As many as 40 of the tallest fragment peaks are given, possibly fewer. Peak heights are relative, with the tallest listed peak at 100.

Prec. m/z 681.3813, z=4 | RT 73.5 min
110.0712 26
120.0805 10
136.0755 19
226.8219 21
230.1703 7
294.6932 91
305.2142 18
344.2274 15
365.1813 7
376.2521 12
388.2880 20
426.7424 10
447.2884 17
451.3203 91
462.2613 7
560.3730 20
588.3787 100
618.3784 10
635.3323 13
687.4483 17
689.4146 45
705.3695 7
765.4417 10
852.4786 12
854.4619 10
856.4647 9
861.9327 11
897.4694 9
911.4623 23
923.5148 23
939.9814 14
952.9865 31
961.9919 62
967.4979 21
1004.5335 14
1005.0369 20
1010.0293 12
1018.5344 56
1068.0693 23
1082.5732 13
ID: [TMTpro]-AAIEYAIANDRDS[Formyl]VTLVHK[TMTpro], likely, 65%; else [TMTpro]-AAIEYAIANDRDSVT[Formyl]LVHK[TMTpro], unlikely, 15%; else other, unlikely, 20%
Too few site-determining ions to place the modification firmly.
Measured neutral mass: 2721.496 Da
What each peak is (top candidate): [(588.38, "y(2)"), (451.32, "y(1)"), (294.69, "y(2)++"), (961.99, "b(15)++"), (1018.53, "b(16)++"), (689.41, "b(4)"), (952.99, "b(15)-H2O++"), (110.07, "Imm-H"), (1068.07, "b(17)++"), (923.51, "b(6)"), (911.46, "b(14)++"), (560.37, "b(3)"), (136.08, "Imm-Y"), (305.21, "tag ion"), (447.29, "b(2)"), (687.45, "y(3)"), (344.23, "y(3)++"), (1010.03, "b(16)-NH3++"), (852.48, "b(5)"), (376.25, "b(1)"), (861.93, "b(13)++")]

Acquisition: Enzyme used for proteolysis: trypsin. The peptides were measured on Orbitrap Fusion Lumos.